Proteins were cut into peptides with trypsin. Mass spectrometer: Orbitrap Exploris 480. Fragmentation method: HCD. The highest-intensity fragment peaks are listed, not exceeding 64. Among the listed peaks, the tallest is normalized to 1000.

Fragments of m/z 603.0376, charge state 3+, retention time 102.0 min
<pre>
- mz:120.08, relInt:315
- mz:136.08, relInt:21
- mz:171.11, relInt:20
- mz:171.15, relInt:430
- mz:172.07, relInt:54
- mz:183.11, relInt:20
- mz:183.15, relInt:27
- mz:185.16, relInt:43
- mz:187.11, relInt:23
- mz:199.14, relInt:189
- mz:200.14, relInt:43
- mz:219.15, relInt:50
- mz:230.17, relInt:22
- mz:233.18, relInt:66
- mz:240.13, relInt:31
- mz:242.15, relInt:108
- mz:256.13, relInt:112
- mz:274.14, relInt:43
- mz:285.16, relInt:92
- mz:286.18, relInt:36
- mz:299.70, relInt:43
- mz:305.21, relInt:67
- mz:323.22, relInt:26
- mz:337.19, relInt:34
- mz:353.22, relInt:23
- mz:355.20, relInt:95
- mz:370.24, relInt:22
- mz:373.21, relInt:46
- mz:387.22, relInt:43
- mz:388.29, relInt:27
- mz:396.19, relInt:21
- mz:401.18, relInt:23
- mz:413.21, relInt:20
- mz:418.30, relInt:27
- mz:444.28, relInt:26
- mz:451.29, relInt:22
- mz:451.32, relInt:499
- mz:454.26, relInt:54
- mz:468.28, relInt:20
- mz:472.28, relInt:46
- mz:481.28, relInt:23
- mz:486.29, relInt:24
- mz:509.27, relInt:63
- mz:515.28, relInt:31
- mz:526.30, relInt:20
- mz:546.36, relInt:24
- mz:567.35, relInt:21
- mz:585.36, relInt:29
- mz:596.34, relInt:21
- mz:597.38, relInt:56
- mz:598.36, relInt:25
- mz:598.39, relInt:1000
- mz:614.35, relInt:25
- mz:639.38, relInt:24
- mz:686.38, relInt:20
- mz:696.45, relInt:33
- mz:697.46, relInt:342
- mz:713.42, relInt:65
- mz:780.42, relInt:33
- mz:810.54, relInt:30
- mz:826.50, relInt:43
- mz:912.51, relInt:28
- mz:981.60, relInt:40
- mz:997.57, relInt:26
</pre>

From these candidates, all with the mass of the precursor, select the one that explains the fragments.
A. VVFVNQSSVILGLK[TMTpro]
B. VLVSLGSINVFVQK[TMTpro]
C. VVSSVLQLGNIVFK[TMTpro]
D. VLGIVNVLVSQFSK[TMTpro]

Option: C; peptide: VVSSVLQLGNIVFK[TMTpro]. How many b and y ions does each candidate match? 2 for A, 1 for B, 14 for C and 1 for D.

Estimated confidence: 99%
Assigned peaks: {"immonium F": 120.08, "int. LG": 171.11, "a2": 171.15, "int. GN": 172.07, "int. VS": 187.11, "b2": 199.14, "int. LQ": 242.15, "int. VSS-18": 256.13, "int. VSS": 274.14, "int. LGN": 285.16, "b3": 286.18, "y2^2": 299.70, "tag ion": 305.21, "b4-18": 355.20, "b4": 373.21, "int. SSVL": 387.22, "int. QLGN": 413.21, "a5": 444.28, "y1": 451.32, "b5-18": 454.26, "b5": 472.28, "b6-18": 567.35, "b6": 585.36, "y2": 598.39, "y3": 697.46, "b7": 713.42, "y4": 810.54, "b8": 826.50, "y6": 981.60, "b10": 997.57}